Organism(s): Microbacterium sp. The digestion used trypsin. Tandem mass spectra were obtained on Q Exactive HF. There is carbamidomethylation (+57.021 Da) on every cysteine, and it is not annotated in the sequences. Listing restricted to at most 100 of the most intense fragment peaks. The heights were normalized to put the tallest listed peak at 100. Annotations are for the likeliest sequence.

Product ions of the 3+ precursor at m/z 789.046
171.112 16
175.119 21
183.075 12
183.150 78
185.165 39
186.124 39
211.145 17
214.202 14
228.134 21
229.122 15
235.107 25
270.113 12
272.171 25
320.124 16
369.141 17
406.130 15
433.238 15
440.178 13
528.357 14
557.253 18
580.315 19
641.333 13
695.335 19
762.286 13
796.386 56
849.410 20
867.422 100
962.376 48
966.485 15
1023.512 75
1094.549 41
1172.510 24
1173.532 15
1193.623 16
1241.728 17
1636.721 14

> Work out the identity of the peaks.
| m/z | ion |
|---|---|
| 433.238 | y4 |
| 580.315 | y5 +F |
| 695.335 | y6 +D |
| 796.386 | y7 +T |
| 867.422 | y8 +A |
| 966.485 | y9 +V |
| 1023.512 | y10 +G |
| 1094.549 | y11 +A |
| 1193.623 | y12 +V |
| 557.253 | b6 |
| 962.376 | b9 +M[Oxidation]EE |
| 1172.510 | b11 +PI |
| 849.410 | y8-H2O |
| 183.075 | b2-H2O |
| 369.141 | b4-H2O |
| 440.178 | b5-H2O |
| 171.112 | int. AV |
| 183.150 | int. PI-CO |
| 211.145 | int. PI |
| 228.134 | int. GAV |
| 235.107 | int. FS |
| 406.130 | int. M[Oxidation]EE |

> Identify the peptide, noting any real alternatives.
1. EAEGAVM[Oxidation]EEPIVAGVATDFSQAK [almost certain, 99%]

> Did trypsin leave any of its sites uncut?
There are none.

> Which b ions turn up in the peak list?
b6, b9 and b11.

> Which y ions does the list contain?
y4, y5, y6, y7, y8, y9, y10, y11 and y12.

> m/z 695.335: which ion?
m/z 695.335, ion y6, the last 6 residues (DFSQAK), charge 1+.